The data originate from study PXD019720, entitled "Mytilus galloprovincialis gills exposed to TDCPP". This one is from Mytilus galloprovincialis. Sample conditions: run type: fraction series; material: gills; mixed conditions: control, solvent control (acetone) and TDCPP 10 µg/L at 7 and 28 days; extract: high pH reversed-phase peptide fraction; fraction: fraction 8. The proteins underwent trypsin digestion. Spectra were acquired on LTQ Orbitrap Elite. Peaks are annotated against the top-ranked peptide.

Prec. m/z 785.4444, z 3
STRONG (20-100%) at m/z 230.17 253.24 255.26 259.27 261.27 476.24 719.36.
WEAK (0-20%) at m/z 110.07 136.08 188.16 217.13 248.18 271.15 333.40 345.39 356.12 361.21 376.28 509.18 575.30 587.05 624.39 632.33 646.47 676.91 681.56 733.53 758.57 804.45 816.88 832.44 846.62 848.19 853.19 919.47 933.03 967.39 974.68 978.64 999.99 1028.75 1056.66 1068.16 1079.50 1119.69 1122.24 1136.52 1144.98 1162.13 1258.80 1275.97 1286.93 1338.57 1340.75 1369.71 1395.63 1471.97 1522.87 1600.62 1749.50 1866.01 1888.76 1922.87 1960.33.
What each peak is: {"230.17": "tag ion", "361.21": "b(1)", "376.28": "y(1)", "476.24": "b(2)", "575.30": "b(3)", "632.33": "b(4)", "719.36": "b(5)", "733.53": "y(2)", "832.44": "b(6)", "846.62": "y(3)", "919.47": "b(7)", "974.68": "y(4)", "1079.50": "b(8)", "1136.52": "b(9)", "1258.80": "y(7)-NH3", "1522.87": "y(9)"}
Putative IDs: {"(+229.16)-MDVGSLSC(+57.02)GPFQIK(+229.16)K(+229.16)": "very high"}
Calculated mass: 2353.3106 Da; Error: +0.3 ppm; Explained intensity: 27%; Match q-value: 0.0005; Measured neutral mass: 2353.311 Da